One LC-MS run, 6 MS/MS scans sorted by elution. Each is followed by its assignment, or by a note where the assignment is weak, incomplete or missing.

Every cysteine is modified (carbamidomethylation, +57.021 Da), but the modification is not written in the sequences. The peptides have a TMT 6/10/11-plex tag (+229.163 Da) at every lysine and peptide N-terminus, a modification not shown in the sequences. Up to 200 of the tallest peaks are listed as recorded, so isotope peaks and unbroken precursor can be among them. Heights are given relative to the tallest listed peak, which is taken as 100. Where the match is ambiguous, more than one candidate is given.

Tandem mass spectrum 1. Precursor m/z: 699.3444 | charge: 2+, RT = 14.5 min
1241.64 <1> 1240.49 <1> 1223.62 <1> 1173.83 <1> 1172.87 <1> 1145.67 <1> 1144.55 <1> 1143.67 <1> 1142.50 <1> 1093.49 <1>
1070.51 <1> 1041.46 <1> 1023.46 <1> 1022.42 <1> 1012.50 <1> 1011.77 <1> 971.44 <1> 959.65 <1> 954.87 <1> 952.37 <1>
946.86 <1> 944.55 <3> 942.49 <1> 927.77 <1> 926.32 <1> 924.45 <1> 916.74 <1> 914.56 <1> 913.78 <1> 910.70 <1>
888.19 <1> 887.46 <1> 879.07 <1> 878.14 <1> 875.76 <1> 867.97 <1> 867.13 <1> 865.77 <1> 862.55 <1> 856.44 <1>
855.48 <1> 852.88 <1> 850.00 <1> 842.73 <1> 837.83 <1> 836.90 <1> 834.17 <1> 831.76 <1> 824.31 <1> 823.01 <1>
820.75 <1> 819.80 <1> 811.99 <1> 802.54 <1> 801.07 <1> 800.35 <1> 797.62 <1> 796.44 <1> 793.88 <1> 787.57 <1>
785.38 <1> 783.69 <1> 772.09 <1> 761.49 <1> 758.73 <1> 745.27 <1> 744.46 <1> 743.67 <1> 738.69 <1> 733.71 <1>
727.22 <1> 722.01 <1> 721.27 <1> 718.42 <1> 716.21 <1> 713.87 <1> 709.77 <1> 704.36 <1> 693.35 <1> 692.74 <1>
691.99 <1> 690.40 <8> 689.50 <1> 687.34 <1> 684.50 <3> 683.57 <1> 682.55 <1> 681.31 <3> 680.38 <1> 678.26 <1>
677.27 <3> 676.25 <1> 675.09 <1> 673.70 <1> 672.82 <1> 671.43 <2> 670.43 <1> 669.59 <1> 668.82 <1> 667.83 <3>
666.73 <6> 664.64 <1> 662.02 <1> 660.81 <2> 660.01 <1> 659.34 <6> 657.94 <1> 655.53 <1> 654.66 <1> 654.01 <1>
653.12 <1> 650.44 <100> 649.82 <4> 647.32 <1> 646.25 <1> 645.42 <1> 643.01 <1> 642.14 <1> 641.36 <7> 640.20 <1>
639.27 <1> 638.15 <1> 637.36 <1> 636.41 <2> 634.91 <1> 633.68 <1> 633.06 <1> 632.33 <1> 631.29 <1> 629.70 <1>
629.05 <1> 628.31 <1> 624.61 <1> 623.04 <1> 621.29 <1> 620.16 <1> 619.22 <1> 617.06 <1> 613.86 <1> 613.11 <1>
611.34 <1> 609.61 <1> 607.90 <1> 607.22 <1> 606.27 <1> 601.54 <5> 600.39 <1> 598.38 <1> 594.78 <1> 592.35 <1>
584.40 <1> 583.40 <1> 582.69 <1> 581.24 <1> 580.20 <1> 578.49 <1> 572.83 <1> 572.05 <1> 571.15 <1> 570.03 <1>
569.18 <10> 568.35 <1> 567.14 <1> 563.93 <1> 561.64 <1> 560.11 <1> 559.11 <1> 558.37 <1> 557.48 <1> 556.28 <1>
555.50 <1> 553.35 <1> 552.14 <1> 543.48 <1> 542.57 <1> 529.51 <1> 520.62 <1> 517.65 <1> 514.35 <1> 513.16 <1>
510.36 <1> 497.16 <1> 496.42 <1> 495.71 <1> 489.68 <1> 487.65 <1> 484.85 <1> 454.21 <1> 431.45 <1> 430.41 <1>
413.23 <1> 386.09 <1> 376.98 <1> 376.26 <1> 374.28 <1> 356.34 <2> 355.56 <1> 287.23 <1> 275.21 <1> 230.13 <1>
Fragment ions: parent-H3PO4^2 = 650.44, parent-H2O^2 = 690.40, y7 = 944.55, y4 = 671.43, b2-H3PO4 = 356.34
Leading candidate: GS(+79.97)GSESAHK
Confidence in the match: 90%
Not ruled out: GSGS(+79.97)ESAHK, probability 5%
Mods: phosphorylation on S2; Observed mass: 1396.674 Da; Residues whose order the peaks leave open: G1-S2, G3-E5, S6-K9

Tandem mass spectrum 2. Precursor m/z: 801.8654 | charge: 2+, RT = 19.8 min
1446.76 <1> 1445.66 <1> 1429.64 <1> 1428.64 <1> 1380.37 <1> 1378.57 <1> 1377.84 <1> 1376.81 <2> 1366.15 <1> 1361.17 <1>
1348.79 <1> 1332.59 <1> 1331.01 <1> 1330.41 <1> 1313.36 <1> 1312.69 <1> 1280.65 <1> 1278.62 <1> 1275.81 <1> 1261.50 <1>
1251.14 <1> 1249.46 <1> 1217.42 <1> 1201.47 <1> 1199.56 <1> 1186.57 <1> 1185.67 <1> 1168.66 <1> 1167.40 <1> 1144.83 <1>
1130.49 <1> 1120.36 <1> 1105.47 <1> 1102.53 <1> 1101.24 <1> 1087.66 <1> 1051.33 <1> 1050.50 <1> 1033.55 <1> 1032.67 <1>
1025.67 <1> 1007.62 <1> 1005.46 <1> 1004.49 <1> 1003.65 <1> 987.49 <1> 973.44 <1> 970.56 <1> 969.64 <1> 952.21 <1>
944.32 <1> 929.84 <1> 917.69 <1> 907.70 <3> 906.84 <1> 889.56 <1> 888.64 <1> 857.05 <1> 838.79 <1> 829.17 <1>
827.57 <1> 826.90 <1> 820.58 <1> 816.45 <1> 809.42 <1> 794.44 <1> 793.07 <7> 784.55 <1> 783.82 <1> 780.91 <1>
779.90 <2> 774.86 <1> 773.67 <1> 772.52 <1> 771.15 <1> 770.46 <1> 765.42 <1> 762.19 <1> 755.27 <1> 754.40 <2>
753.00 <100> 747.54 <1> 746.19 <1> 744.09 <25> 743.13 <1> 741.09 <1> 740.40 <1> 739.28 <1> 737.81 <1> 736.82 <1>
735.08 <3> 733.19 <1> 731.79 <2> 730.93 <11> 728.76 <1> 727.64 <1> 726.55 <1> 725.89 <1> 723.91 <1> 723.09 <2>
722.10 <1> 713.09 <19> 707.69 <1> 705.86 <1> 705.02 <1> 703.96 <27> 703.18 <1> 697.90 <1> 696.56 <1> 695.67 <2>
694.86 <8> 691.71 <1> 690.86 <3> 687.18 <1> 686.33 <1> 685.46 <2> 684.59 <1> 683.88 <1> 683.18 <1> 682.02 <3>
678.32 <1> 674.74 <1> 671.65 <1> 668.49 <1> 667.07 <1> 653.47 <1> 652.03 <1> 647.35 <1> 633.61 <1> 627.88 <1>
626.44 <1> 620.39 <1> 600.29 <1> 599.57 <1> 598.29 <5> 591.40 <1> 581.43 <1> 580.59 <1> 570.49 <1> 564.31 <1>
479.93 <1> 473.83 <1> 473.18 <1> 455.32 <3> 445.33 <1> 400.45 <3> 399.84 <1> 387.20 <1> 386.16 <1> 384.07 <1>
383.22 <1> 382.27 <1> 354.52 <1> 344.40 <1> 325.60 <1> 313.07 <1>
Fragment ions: parent-H3PO4^2 = 753.00, parent-H2O^2 = 793.07, y5 = 598.29, b2-H3PO4 = 455.32, b6-H3PO4 = 907.70, y3 = 400.45
Leading candidate: RS(+79.97)PTS(+79.97)SPTPQR
Confidence in the match: 40%
Not ruled out: RS(+79.97)PTSS(+79.97)PTPQR, probability 40%; RS(+79.97)PT(+79.97)SSPTPQR, probability 10%
Observed mass: 1601.716 Da

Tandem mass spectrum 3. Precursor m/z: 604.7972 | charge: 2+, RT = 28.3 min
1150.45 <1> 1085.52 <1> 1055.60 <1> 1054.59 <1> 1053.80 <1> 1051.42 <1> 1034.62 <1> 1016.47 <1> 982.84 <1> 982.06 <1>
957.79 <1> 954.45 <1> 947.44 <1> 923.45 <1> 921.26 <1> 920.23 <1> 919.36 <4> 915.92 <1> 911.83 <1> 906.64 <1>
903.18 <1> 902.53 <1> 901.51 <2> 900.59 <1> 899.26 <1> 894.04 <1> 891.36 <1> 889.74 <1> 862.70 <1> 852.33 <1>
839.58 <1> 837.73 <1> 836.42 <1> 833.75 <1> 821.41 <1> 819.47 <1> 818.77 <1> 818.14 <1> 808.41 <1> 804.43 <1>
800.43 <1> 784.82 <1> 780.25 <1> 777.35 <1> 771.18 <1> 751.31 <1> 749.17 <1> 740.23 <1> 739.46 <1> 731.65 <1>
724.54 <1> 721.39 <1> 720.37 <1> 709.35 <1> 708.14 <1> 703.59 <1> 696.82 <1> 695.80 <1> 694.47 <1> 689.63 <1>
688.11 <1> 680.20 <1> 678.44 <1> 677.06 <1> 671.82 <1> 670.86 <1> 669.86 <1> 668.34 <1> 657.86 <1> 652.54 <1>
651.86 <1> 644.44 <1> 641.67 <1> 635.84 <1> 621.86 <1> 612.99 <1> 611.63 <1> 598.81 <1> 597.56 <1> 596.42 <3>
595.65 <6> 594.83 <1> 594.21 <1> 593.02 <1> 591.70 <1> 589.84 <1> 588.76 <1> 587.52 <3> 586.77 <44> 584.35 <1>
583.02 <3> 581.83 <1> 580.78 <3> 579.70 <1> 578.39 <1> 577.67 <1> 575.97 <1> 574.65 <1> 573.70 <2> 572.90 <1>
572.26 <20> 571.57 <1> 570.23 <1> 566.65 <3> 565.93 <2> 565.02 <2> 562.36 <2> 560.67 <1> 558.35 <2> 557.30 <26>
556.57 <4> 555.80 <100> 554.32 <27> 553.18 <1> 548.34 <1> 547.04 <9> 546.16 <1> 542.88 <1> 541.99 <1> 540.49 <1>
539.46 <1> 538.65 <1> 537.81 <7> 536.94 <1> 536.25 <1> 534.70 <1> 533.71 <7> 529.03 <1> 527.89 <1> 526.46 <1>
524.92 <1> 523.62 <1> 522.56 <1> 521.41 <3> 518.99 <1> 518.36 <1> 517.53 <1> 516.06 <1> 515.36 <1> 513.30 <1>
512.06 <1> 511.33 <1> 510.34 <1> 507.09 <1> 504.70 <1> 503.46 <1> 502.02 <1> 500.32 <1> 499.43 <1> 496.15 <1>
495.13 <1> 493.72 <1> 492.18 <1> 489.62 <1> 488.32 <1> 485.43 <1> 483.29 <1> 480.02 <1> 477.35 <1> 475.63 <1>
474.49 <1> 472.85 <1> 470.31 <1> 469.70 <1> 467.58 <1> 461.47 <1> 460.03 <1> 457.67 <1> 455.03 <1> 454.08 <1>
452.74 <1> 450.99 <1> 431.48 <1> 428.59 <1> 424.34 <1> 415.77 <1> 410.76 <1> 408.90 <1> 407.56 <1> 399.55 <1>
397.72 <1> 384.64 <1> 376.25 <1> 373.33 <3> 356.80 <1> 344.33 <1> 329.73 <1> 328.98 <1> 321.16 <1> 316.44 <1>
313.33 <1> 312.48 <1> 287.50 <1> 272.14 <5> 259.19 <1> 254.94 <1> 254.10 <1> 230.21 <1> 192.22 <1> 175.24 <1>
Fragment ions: parent-H3PO4^2 = 555.80, b4-H3PO4 = 554.32, y5 = 557.30, parent-H2O^2 = 595.65, y2 = 272.14, b7-H2O = 919.36, y3 = 373.33, y5 13C = 558.35, b7-H2O 13C = 920.23
Leading candidate: GPTS(+79.97)PSTPR
Confidence in the match: 70%
Not ruled out: GPT(+79.97)SPSTPR, probability 15%; anything else, probability 15%
Observed mass: 1207.580 Da

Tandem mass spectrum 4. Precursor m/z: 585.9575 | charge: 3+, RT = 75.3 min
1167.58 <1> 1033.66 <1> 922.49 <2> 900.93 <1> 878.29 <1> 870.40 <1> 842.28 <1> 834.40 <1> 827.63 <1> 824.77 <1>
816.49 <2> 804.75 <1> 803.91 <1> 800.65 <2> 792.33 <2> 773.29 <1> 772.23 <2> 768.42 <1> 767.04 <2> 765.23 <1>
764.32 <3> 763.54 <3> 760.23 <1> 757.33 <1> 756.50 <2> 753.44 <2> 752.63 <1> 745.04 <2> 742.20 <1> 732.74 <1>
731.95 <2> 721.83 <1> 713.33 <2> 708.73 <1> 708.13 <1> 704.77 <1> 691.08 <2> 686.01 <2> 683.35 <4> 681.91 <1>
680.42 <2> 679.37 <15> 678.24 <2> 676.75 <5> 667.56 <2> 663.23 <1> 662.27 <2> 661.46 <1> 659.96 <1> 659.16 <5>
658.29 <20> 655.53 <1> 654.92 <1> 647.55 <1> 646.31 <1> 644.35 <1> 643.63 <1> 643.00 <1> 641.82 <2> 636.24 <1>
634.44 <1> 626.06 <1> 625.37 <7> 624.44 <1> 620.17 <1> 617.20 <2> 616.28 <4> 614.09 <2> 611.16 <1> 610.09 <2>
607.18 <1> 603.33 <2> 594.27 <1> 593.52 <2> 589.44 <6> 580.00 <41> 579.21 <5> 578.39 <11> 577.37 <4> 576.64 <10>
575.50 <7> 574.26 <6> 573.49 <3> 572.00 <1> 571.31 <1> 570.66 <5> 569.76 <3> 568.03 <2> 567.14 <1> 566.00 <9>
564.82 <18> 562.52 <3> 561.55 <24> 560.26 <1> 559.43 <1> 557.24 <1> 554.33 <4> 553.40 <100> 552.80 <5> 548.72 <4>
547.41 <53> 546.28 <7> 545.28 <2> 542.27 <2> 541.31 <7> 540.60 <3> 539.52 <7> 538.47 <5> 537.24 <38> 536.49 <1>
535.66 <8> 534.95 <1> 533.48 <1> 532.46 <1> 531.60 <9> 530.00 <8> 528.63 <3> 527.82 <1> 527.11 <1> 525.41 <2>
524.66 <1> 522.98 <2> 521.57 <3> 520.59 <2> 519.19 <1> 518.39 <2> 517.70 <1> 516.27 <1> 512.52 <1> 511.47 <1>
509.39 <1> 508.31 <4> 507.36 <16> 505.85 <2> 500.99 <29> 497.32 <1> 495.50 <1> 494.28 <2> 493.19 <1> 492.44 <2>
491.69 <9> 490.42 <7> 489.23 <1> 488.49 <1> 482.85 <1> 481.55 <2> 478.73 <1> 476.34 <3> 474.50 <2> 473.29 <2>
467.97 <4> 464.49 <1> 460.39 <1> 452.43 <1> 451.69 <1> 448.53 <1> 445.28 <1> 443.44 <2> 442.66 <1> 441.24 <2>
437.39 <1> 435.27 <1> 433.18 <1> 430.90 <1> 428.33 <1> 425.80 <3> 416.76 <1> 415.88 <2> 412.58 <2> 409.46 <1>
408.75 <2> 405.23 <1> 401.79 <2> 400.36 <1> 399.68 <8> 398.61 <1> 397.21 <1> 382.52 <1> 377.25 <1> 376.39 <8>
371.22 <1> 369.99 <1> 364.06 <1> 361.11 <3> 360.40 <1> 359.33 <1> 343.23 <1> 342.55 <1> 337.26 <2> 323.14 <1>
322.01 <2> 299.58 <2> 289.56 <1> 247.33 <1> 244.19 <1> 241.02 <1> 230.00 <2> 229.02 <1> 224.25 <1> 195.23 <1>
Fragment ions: parent-H3PO4^3 = 553.40, parent-H2O^3 = 580.00, y7^2 = 500.99, a3 or y3-NH3 = 561.55, b4-H3PO4 = 658.29, y2 = 507.36, y4 = 679.37, y3 = 578.39, b9-H3PO4^2 = 576.64, y7-H2O^2 = 491.69, y1 = 376.39, y8-H3PO4^2 = 535.66, b9^2 = 625.37, b3 = 589.44, y3 13C = 579.21, b4-H3PO4 13C = 659.16, y2 13C = 508.31, b1 = 361.11, b10^2 = 691.08, y4 13C = 680.42, b2 = 474.50, y1 13C = 377.25
Leading candidate: MLDS(+79.97)PSHTAMK
Confidence in the match: 65%
Not ruled out: MLDSPS(+79.97)HTAMK, probability 35%
Observed mass: 1754.851 Da

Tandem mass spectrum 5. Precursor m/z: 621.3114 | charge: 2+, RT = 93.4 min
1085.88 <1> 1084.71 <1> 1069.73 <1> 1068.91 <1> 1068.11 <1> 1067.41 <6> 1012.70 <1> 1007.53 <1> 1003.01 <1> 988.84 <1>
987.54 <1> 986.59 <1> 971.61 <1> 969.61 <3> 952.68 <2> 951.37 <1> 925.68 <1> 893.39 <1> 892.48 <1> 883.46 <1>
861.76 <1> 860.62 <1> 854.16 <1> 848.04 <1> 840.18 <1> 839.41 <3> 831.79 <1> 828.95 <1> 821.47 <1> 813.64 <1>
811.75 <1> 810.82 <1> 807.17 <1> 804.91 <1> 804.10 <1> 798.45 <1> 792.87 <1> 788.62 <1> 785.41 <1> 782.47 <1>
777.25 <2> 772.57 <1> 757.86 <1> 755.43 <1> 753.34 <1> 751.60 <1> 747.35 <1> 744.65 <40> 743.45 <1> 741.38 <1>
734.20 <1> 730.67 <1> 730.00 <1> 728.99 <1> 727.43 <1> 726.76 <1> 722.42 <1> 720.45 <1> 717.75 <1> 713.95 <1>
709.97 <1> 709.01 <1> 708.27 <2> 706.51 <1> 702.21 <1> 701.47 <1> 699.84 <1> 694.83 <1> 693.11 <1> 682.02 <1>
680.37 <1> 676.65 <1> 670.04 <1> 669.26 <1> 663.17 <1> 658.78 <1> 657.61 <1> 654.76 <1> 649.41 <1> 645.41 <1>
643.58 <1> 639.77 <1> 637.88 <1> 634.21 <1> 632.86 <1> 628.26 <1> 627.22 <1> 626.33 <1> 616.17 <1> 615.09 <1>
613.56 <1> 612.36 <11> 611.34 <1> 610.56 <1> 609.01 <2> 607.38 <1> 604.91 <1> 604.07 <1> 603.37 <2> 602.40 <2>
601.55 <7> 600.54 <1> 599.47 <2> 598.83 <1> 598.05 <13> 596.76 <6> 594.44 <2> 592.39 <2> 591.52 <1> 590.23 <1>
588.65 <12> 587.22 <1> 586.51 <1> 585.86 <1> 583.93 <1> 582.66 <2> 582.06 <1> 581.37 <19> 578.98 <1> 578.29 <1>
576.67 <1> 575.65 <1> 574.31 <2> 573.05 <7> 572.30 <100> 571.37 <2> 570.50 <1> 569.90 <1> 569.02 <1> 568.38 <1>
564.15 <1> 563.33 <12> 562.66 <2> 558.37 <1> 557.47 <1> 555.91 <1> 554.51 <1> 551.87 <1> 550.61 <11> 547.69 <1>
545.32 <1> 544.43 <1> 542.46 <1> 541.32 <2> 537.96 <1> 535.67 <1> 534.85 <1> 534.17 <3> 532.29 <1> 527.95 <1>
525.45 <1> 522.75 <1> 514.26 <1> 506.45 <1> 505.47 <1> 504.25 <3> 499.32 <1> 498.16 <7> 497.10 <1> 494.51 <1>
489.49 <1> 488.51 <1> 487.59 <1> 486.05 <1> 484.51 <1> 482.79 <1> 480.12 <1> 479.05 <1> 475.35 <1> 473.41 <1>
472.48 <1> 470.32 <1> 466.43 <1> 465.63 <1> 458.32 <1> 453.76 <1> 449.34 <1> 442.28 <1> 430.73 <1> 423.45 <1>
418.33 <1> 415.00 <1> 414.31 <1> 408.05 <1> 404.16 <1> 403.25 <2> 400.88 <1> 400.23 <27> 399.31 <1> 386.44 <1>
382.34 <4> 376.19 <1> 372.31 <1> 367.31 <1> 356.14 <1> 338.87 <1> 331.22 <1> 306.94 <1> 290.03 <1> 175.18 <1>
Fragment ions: parent-H3PO4^2 = 572.30, y6 = 744.65, b2-H3PO4 = 400.23, parent-H2O^2 = 612.36, b2 = 498.16, b7 = 1067.41, y4 = 534.17, b7-H3PO4 = 969.61, b5 = 839.41, y3 = 403.25, b2 13C = 499.32, y3 13C = 404.16
Leading candidate: TS(+79.97)PLMLDR
Confidence in the match: 90%
Not ruled out: T(+79.97)SPLMLDR, probability 5%
Mods: phosphorylation on S2; Observed mass: 1240.608 Da; Residues whose order the peaks leave open: T1-S2, P3-L4, L6-D7

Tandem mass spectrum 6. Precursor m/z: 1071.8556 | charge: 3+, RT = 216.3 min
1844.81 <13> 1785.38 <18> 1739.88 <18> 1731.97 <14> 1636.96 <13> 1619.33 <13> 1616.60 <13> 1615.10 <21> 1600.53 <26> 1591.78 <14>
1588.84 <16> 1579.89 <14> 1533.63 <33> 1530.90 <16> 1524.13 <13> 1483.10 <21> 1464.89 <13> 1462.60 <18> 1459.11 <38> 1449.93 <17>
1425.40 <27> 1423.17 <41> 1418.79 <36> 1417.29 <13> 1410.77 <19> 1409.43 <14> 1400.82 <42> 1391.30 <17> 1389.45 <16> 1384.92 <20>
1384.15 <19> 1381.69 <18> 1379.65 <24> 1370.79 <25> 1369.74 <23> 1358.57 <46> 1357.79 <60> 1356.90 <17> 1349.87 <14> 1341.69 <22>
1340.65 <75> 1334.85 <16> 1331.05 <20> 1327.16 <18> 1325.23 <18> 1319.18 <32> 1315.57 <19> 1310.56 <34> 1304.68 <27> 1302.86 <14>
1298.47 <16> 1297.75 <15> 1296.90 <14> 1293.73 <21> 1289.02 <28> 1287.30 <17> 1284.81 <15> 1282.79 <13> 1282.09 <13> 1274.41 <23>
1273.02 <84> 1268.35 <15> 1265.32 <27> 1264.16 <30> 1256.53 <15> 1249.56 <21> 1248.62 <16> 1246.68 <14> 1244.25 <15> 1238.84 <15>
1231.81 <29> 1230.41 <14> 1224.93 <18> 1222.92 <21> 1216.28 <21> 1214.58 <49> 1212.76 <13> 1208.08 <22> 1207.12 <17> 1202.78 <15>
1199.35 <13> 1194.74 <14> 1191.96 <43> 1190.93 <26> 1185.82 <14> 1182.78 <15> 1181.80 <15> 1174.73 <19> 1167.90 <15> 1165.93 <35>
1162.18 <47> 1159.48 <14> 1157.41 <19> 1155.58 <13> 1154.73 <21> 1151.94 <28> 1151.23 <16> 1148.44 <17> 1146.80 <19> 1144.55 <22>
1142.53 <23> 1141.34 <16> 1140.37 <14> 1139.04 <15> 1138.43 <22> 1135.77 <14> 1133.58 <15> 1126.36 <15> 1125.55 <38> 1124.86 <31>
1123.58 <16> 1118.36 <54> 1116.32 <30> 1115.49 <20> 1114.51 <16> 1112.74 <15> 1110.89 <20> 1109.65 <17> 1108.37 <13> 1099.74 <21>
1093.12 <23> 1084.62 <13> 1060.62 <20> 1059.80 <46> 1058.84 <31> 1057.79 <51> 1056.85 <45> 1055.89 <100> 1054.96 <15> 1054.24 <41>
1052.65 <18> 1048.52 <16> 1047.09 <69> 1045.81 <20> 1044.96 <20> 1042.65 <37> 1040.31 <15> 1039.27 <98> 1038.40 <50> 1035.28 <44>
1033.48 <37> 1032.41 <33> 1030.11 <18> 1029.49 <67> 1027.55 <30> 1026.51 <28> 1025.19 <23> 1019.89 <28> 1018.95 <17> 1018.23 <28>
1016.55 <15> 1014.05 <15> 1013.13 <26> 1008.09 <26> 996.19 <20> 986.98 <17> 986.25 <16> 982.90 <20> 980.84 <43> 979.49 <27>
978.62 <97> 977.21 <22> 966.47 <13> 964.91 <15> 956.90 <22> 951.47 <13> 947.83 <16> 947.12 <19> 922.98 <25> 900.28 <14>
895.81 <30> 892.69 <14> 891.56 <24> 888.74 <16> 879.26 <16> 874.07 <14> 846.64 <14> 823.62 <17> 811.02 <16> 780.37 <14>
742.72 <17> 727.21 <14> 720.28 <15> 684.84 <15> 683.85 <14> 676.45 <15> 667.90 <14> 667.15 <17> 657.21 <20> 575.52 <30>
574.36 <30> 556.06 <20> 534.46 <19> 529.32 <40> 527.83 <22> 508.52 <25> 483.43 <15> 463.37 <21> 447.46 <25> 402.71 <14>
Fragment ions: parent-H3PO4^3 = 1039.27, y7 = 978.62, b21^2 = 1340.65, b17^2 or b18-H3PO4^2 = 1118.36, b15^2 = 980.84, y8 = 1125.55, y7 13C = 979.49, y2 = 447.46, b23-H3PO4^2 = 1370.79, b14^2 = 922.98, y10 = 1369.74, b16^2 = 1044.96, b16-H3PO4^2 = 996.19, b22^2 = 1384.15, y3 = 534.46, b4 = 676.45, y8 13C = 1126.36, b14-H3PO4^2 = 874.07, y5 = 780.37, b14 = 1844.81
Leading candidate: ESETFSDSS(+79.97)PIEIIDEFPTFVSAK
Confidence in the match: 45%
Not ruled out: ESETFSDS(+79.97)SPIEIIDEFPTFVSAK, probability 15%; ES(+79.97)ETFSDSSPIEIIDEFPTFVSAK, probability 10%; ESET(+79.97)FSDSSPIEIIDEFPTFVSAK, probability 10%; anything else, probability 20%
Observed mass: 3212.545 Da

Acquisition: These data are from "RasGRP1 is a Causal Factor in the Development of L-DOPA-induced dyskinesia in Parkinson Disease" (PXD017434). The sample material stems from Mus musculus. Sample conditions: material: striatum; treatment: L-DOPA; extract: phosphopeptide enrichment (Fe-NTA). Protein digestion was performed with trypsin. Fragment spectra were generated by CID and measured on Orbitrap Fusion. The fragment scans are low resolution (about ±0.5 m/z).